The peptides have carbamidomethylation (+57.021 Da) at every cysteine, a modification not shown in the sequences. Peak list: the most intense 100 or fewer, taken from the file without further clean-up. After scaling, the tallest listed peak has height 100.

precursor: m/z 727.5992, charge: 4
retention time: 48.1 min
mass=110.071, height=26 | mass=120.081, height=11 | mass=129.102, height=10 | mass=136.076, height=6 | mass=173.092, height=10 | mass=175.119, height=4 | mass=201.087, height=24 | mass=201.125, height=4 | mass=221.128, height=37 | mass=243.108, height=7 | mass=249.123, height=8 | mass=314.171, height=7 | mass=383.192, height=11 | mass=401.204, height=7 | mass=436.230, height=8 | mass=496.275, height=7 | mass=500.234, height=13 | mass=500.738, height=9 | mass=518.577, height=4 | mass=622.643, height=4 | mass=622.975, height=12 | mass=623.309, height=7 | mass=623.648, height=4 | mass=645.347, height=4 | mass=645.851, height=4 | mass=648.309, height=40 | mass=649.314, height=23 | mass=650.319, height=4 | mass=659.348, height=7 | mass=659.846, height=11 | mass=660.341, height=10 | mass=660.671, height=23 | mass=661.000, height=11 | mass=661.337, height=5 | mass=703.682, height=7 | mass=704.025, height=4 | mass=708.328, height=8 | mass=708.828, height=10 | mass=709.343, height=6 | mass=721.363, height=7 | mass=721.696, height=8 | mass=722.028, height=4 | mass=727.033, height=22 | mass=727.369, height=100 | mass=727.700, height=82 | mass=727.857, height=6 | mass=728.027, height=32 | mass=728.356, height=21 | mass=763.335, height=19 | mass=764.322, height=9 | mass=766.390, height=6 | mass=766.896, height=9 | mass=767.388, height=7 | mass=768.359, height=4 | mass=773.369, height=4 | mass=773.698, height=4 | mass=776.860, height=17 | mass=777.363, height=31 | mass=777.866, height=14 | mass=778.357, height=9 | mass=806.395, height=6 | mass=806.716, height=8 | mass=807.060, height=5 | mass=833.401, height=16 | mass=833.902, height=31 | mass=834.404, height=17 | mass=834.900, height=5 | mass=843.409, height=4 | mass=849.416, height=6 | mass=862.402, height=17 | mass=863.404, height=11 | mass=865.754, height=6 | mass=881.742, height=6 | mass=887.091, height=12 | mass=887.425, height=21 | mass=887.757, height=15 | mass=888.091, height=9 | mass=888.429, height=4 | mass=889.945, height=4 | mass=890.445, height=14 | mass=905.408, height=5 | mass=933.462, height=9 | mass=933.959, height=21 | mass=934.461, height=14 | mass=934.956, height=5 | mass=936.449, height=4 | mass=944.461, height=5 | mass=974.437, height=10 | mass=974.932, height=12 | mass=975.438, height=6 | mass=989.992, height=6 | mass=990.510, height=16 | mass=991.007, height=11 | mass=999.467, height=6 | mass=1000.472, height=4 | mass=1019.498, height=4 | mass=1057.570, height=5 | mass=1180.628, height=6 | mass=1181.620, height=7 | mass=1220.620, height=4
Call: TFNQVEIKPEM(ox)CGHYLGEFSITYK 35%
Measured neutral mass: 2906.368 Da
Fragment assignments:
  221.13 a2
  110.07 Imm-H
  887.43 y22^3 13C
  887.76 y22^3 13C2
  887.09 y22^3
  974.93 y16^2 13C
  120.08 Imm-F
  974.44 y16^2
  129.10 y1-H2O
  888.09 y22^3 13C3
  249.12 b2
  136.08 Imm-Y
  806.40 y20^3
  975.44 y16^2 13C2
  944.46 y8
  1057.57 b9
  1220.62 y10
  773.37 y19^3
  773.70 y19^3 13C

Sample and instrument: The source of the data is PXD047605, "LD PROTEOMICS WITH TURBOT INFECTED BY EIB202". This one is from Scophthalmus maximus. Recorded for this sample: material: liver lipid droplets; time: 48 hours post-injection; treatment: PBS injection (control). The protease used was trypsin. Mass spectrometer Q Exactive HF, fragmentation HCD.